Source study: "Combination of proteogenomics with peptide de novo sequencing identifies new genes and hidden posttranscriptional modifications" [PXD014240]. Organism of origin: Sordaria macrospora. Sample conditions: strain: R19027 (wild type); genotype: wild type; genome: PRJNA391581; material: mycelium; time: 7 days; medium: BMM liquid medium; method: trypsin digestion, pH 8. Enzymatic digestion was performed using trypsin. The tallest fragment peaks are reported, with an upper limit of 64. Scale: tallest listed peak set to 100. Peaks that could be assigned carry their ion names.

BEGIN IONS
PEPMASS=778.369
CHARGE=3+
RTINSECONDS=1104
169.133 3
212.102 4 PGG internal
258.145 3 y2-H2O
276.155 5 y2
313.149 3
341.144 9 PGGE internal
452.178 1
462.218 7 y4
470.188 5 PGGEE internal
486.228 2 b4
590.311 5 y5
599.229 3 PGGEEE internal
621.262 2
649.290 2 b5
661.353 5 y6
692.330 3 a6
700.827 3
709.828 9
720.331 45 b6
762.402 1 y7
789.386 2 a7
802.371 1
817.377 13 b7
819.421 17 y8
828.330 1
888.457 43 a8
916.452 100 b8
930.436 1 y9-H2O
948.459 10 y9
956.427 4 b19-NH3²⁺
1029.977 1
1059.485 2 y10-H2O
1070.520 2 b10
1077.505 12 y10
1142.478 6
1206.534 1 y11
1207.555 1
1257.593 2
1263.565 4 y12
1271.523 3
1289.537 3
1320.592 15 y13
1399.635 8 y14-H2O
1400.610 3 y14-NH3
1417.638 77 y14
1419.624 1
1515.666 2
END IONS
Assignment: VDRDYAPVPGGEEEGTAKGEEK
Est. probability: 0.99
Lower-ranked matches: none found
Molecular formula: C98H153N27O39; Intensity explained: 91%; From protein: SHSP domain-containing protein (SMACR_05679, A0A8S8ZEY1); Species: Sordaria macrospora; Observed mass: 2332.085 Da